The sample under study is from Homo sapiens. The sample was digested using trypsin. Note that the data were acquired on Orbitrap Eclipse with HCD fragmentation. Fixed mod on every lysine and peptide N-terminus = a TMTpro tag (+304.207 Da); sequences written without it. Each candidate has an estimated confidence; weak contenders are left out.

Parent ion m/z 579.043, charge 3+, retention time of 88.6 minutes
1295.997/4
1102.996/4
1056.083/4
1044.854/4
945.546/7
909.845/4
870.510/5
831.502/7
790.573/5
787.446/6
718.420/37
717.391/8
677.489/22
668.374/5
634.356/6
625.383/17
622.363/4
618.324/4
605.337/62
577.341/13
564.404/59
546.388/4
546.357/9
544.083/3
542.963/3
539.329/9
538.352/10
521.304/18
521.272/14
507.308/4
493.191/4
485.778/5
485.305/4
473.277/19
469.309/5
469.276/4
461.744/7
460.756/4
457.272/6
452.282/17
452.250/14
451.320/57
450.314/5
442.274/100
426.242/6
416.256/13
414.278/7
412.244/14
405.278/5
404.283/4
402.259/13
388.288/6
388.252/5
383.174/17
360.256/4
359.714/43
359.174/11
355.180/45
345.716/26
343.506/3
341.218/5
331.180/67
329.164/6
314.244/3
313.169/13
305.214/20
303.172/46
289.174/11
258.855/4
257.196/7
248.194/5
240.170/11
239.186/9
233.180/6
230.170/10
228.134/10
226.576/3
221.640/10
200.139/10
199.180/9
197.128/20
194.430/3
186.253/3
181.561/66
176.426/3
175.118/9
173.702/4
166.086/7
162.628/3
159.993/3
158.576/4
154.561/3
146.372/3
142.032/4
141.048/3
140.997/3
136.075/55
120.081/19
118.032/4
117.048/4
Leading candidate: HYLINILLK
P(correct): 99%
Mods: only the fixed ones; Elemental formula: C71[13C]14H141N15[15N]4O18; Theoretical neutral mass: 1734.1053 Da; Share of listed intensity explained: 47%; Bond coverage: 8 of 8; Protein: Ral GTPase-activating protein subunit alpha-2 (RALGAPA2, Q2PPJ7); Protein positions: 1139-1147; Residues the ladder does not order: none
Explained peaks: 136.075 = Imm-Y; 200.139 = internal-IN-CO; 221.640 = b(1)++; 228.134 = internal-IN; 303.172 = b(2)++; 305.214 = intact tag; 341.218 = internal-LIN; 359.714 = b(3)++; 414.278 = a(1); 416.256 = b(4)++; 442.274 = b(1); 451.320 = y(1); 473.277 = b(5)++; 521.304 = b(6)-NH3++; 564.404 = y(2); 577.341 = a(2); 605.337 = b(2); 677.489 = y(3); 718.420 = b(3); 790.573 = y(4); 831.502 = b(4); 945.546 = b(5)